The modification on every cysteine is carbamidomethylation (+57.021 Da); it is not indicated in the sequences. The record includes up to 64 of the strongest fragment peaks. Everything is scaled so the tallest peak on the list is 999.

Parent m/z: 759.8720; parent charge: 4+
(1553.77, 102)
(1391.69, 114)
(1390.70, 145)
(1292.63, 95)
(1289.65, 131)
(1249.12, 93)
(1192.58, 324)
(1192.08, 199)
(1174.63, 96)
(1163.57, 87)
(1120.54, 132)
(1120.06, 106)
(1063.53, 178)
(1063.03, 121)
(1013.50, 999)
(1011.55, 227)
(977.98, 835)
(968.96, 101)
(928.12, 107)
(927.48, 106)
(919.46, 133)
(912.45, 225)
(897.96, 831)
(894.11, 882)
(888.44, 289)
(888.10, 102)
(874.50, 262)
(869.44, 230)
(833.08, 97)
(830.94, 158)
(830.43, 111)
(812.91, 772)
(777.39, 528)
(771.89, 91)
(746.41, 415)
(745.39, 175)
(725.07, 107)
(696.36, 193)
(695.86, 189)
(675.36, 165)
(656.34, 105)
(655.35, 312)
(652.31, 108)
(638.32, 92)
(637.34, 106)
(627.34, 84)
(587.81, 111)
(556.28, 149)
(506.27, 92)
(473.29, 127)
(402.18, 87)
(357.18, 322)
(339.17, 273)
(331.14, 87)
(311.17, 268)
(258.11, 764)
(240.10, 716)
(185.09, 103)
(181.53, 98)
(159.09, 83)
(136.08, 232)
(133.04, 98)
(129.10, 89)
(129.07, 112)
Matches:
#1 EQVPSLGSNVACGLAYTDYHKAAMGLGAR (confidence 0.99)
Mods: only the fixed ones
Chemical formula: C130H206N38O42S2
Theoretical neutral mass: 3035.4593 Da
Cleavages seen: 20 of 28
From protein: 2-hydroxyacyl-CoA lyase 2 (ILVBL, A1L0T0)
Protein positions: 557-585
Precursor neutral mass: 3035.459 Da
Order not fixed by the main ion series: E1-Q2, P4-L6, A23-M24, G25-R29
Annotation: [(129.07, "internal GA"), (133.04, "C(cam) immonium"), (136.08, "Y immonium"), (185.09, "internal PS"), (240.10, "b2-H2O"), (258.11, "b2"), (331.14, "internal VAC"), (339.17, "b3-H2O"), (357.18, "b3"), (402.18, "internal ACGL"), (473.29, "y5"), (556.28, "internal PSLGSN"), (587.81, "y11(2+)"), (652.31, "y18(3+)"), (675.36, "y7"), (695.86, "y13(2+)"), (696.36, "y13(2+) isotope"), (746.41, "y8"), (777.39, "y14(2+)"), (812.91, "y15(2+)"), (869.44, "y16(2+)"), (874.50, "y9"), (894.11, "y26(3+)"), (897.96, "y17(2+)"), (912.45, "b9"), (968.96, "y18-H2O(2+)"), (977.98, "y18(2+)"), (1011.55, "y10"), (1013.50, "y19(2+)"), (1063.03, "y20(2+)"), (1063.53, "y20(2+) isotope"), (1120.06, "y21(2+)"), (1163.57, "y22(2+)"), (1174.63, "y11"), (1192.08, "y23(2+)"), (1192.58, "y23(2+) isotope"), (1289.65, "y12"), (1390.70, "y13"), (1553.77, "y14")]

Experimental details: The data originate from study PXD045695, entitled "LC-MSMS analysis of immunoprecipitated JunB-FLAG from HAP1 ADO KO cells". Organism: Homo sapiens. Conditions of this sample: strain: HAP1; material: cells; genotype: ADO knockout, transfected with JUNB-FLAG plasmid; health: chronic myelogenous leukemia derived cell line; treatment: non-targeting control siRNA; dose: 25 nM siRNA; medium: IMDM; extract: JUNB-FLAG immunoprecipitation (Flag-Trap), Arg-C digest. Fragmentation by HCD; spectra measured on Orbitrap Eclipse.